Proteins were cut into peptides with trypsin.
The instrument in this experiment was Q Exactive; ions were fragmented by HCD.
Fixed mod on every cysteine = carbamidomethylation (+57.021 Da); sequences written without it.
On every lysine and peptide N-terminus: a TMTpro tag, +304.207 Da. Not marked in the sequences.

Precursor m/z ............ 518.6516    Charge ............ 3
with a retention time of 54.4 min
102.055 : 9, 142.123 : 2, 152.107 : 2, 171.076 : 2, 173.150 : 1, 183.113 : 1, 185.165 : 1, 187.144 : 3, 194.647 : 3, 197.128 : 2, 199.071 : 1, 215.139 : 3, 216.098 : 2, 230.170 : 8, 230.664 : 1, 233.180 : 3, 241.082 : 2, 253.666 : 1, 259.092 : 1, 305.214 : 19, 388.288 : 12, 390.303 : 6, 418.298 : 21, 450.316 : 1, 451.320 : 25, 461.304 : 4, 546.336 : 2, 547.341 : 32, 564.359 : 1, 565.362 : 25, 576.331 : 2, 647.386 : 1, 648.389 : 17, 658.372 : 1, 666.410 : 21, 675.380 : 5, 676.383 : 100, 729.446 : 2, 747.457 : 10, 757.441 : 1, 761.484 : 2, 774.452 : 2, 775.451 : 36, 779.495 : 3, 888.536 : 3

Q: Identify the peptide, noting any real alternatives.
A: LEEVLTNK
Probability correct: 99%
Runners-up: none found

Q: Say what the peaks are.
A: 102.055 (imm. E); 187.144 (internal LT-28); 197.128 (internal LT-18); 215.139 (internal LT); 216.098 (internal TN); 241.082 (internal EE-18); 259.092 (internal EE); 305.214 (intact tag); 390.303 (a1); 418.298 (b1); 451.320 (y1); 547.341 (b2); 565.362 (y2); 648.389 (a3); 658.372 (b3-18); 666.410 (y3); 676.383 (b3); 747.457 (a4); 757.441 (b4-18); 761.484 (y4-18); 775.451 (b4); 779.495 (y4); 888.536 (b5)